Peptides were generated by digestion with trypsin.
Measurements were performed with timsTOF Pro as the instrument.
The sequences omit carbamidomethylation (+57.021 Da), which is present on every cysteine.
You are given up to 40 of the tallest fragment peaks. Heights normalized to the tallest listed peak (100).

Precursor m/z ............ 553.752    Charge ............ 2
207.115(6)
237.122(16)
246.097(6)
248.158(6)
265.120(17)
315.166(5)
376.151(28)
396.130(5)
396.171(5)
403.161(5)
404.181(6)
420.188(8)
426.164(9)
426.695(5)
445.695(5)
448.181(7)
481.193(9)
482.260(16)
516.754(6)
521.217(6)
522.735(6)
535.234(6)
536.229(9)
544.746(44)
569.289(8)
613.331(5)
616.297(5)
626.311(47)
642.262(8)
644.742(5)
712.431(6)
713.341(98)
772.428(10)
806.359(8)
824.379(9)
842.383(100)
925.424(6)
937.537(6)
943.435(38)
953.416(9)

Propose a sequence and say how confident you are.
1. YTESGSSFTK, 99%

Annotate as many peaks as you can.
237.122 [a_2], 248.158 [y_2], 265.120 [b_2], 376.151 [b_3-H2O], 481.193 [b_4], 482.260 [y_4], 544.746 [parent-H2O^2+], 569.289 [y_5], 626.311 [y_6], 713.341 [y_7], 824.379 [y_8-H2O], 842.383 [y_8], 925.424 [y_9-H2O], 943.435 [y_9]

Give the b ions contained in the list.
b2 and b4.

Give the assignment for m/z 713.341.
What appears at m/z 713.341 is y_7, namely the last 7 residues (SGSSFTK), charge 1+.

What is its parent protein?
Outer membrane autotransporter barrel domain protein (Amuc_1039, B2UQY0), residues 320 to 329.